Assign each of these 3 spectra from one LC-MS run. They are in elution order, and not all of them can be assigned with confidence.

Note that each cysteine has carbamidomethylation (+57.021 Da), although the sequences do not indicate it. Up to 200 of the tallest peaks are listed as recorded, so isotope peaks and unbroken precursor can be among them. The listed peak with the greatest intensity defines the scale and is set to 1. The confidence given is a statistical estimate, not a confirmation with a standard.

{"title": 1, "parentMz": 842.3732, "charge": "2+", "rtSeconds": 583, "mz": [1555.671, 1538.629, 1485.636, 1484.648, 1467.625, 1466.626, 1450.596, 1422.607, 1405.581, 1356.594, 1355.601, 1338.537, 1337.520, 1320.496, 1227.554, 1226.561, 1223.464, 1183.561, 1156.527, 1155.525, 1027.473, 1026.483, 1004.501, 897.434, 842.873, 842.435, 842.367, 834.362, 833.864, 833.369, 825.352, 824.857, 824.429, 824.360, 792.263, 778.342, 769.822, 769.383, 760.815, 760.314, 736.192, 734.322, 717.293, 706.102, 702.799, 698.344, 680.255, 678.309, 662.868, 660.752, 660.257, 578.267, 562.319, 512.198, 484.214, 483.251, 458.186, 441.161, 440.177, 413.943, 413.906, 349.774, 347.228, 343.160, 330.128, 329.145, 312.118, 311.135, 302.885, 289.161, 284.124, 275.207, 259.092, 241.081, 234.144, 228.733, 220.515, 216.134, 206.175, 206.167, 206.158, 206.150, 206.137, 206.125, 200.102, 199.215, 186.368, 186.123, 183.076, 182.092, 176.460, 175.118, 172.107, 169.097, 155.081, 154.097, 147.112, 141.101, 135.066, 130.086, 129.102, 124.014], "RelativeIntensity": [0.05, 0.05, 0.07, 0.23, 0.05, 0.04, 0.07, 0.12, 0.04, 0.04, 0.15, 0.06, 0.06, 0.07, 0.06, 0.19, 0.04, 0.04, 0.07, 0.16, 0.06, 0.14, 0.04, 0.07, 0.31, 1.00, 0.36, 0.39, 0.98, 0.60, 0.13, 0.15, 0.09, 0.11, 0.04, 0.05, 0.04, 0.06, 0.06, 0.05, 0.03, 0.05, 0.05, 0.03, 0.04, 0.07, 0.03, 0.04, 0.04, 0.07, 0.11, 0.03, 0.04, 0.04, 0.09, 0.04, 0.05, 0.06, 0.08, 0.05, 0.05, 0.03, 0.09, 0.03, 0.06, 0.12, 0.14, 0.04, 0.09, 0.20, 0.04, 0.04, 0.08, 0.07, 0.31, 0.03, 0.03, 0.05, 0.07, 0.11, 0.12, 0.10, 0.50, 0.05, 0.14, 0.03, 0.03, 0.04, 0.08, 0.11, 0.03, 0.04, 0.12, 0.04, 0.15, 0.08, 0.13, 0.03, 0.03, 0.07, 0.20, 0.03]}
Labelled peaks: no assignments
Assignment: not identified

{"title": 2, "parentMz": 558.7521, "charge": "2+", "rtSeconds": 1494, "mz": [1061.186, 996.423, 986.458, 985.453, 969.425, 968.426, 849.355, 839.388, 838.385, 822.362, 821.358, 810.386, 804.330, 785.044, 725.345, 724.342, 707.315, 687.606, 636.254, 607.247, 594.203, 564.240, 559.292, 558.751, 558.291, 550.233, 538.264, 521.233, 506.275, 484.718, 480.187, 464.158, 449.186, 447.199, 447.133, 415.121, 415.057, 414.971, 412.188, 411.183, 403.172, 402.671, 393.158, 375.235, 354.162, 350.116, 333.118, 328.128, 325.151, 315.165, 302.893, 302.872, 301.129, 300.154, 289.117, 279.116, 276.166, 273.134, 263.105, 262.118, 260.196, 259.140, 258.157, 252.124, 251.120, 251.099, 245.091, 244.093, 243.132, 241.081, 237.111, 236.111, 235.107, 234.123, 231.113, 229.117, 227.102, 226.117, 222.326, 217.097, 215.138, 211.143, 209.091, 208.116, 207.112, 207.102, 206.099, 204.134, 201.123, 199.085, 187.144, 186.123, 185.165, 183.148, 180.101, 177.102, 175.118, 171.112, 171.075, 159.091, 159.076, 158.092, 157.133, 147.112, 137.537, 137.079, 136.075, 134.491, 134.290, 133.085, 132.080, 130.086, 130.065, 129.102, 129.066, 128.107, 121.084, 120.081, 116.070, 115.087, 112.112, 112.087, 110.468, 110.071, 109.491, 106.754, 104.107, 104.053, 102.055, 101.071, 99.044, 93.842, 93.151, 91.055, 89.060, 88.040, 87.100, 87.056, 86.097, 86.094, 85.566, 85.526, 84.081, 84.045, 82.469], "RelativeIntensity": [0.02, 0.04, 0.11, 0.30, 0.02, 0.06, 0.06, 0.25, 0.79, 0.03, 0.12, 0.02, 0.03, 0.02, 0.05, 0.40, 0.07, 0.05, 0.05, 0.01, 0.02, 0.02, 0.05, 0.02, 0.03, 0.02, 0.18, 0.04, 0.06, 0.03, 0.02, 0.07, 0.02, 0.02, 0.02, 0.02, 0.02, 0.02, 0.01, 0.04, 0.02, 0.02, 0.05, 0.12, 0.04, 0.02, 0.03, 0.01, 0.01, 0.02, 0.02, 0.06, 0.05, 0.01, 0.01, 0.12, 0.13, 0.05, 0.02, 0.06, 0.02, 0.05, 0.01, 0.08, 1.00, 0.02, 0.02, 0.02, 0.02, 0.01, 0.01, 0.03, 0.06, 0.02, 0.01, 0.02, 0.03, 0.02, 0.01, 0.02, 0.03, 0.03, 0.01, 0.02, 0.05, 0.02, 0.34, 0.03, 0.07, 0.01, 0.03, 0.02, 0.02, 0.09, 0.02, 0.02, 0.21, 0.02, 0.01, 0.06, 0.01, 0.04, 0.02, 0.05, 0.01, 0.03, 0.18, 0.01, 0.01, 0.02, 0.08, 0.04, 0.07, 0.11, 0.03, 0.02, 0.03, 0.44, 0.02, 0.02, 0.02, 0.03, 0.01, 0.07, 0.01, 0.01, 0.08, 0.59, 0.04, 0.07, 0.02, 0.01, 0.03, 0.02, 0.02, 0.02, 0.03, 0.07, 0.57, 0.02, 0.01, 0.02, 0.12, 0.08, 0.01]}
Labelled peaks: y1 175.118, y2 276.166, y3 375.235, y4 538.264, y5 724.342, y6 838.385, y7 985.453, b2 279.116, b3 393.158, y1-NH3 158.092, y2-H2O 258.157, y2-NH3 259.140, y4-NH3 521.233, y5-NH3 707.315, y5-NH3^2+ 354.162, y6-NH3 821.358, y6-NH3^2+ 411.183, y7-NH3 968.426, y7-NH3^2+ 484.718, a2 251.120, p-NH3^2+ 550.233, p^2+ 558.751, int. VT 201.123, int. FN-CO 234.123, int. FN 262.118, int. M(+31.99)V 263.105, int. NW-CO 273.134, int. NW 301.129, int. WM(+31.99) 350.116, int. WM(+31.99)V 449.186, int. NWM(+31.99) 464.158, imm. N 87.056, imm. M 104.053, imm. R-NH3 112.087, imm. F 120.081, imm. W 159.091, imm. F iso1 121.084, a2 iso1 252.124, y5 iso1 725.345, y6-NH3 iso1 822.362, y6 iso1 839.388, y7-NH3 iso1 969.425, y7 iso1 986.458
Assignment: MFNWM(+31.99)VTR (confidence 50%); MFNW(+31.99)MVTR (confidence 40%)
The site of the modification is ambiguous.

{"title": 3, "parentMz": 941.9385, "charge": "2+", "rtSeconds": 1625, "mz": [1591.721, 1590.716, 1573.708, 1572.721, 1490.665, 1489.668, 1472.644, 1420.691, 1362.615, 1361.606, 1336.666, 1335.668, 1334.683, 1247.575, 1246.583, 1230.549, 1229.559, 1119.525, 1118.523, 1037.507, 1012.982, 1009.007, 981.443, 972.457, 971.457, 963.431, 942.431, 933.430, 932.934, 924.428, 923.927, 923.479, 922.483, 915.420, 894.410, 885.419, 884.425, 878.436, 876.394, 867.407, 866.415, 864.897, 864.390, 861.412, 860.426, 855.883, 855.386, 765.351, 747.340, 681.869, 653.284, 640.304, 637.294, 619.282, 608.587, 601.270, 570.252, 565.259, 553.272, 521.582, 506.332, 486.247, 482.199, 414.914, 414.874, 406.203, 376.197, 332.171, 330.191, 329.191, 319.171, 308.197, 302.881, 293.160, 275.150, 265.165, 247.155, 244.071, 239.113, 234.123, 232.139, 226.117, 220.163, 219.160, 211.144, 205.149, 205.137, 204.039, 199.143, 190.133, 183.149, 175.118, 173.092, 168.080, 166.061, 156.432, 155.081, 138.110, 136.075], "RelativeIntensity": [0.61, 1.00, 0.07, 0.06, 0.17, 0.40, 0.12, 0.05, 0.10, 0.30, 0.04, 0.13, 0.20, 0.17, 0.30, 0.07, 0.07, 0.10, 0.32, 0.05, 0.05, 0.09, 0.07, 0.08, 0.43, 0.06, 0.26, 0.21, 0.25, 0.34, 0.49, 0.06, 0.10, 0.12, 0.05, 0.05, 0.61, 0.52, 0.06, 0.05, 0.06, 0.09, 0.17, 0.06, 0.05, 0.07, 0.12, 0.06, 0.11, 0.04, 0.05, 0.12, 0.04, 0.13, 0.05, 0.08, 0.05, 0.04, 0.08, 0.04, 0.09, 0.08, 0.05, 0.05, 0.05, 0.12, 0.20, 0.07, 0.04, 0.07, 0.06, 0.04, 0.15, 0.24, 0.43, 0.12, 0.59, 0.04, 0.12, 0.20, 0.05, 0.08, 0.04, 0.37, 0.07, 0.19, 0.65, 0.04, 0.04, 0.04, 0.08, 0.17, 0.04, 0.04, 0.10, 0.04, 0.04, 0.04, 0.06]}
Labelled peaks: y1 175.118, y2 232.139, y3 319.171, y4 406.203, y5 553.272, y6 640.304, y8 884.425, y9 971.457, y10 1118.523, y11 1246.583, y12 1361.606, y13 1489.668, y14 1590.716, y15^2+ 864.390, b2 293.160, b5 637.294, b6 765.351, y8-H2O 866.415, y11-NH3 1229.559, y13-NH3 1472.644, y15-H2O^2+ 855.386, b2-H2O 275.150, b3-H2O 376.197, b5-H2O 619.282, b6-H2O 747.340, b7-H2O 894.410, b8-H2O 981.443, a2 265.165, p-H2O^2+ 932.934, int. HT 239.113, int. HTQD 482.199, y15-H2O^2+ iso1 855.883, y15^2+ iso1 864.897, p-H2O^2+ iso1 933.430, y9 iso1 972.457, y10 iso1 1119.525, y11 iso1 1247.575, y12 iso1 1362.615, y13 iso1 1490.665, y14 iso1 1591.721
Assignment: (+42.01)-LHTQDQFSPFSFSSGR (confidence 90%)

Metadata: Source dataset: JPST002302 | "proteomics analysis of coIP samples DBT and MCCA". In terms of species, the sample is from Mus musculus. The sample was digested using trypsin. Fragmentation: HCD; instrument: Q Exactive.